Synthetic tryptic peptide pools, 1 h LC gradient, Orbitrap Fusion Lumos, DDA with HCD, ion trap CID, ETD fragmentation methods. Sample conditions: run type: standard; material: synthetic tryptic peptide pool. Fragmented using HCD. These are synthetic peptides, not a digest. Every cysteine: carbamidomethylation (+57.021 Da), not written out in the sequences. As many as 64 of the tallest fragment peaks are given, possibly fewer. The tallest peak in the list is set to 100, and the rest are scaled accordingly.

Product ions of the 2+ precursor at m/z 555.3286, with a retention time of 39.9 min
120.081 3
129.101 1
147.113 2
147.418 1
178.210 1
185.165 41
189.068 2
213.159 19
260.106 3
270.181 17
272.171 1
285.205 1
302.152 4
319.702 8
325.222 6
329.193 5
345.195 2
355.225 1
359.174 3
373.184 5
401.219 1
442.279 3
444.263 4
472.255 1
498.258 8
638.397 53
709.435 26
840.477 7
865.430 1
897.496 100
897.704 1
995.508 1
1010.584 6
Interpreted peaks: y2 at 272.171, y3 at 329.193, y4 at 442.279, y6 at 638.397, y6 2+ at 319.702, y7 at 709.435, y7 2+ at 355.225, y8 at 840.477, y9 at 897.496, y10 at 1010.584, b2 at 213.159, b3 at 270.181, b4 at 401.219, b5 at 472.255, a2 at 185.165, a5 at 444.263, internal GM at 189.068, internal GMA at 260.106, internal LGM at 302.152, internal LGMA at 373.184
Putative peptide: VLGMAPVLGPR (near certain)
Mods: none | Formula: C50H88N14O12S | Mass error: -0.0 ppm | Measured neutral mass: 1108.643 Da | Residues the ladder does not order: P6-V7, P10-R11